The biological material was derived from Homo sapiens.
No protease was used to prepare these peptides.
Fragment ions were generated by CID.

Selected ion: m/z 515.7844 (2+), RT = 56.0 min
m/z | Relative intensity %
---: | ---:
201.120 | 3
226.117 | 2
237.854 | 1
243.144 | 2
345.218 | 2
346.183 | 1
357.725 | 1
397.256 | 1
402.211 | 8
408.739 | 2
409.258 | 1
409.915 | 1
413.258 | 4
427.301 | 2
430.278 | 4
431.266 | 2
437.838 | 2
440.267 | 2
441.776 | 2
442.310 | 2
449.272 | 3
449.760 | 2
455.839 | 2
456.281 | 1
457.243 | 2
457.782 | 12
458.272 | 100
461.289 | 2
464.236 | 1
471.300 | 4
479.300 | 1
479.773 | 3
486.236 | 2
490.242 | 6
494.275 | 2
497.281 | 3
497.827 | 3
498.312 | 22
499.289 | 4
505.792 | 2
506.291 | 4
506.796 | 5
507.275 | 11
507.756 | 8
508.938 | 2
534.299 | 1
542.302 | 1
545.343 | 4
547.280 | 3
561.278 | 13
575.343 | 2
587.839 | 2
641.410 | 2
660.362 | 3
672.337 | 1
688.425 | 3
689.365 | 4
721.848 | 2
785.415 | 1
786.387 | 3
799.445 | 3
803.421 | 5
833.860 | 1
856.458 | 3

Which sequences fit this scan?
DVRDSVLAR
Estimated probability: 99%
Alternatives: nothing close

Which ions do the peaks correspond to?
458.272 [y_8 2+] | 507.275 [precursor-NH3 2+] | 545.343 [y_5] | 660.362 [y_6] | 449.272 [y_8-H2O 2+] | 856.458 [b_8] | 799.445 [y_7-NH3] | 408.739 [y_7 2+] | 449.760 [y_8-NH3 2+] | 486.236 [b_4] | 785.415 [b_7] | 672.337 [b_6]

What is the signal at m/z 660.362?
What appears at m/z 660.362 is y_6, namely the last 6 residues (DSVLAR), charge 1+.

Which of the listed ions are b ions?
b4, b6, b7 and b8.

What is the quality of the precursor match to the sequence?
Theory gives m/z 515.7856; the error is then -2.4 ppm.

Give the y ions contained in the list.
y5, y6, y7 and y8.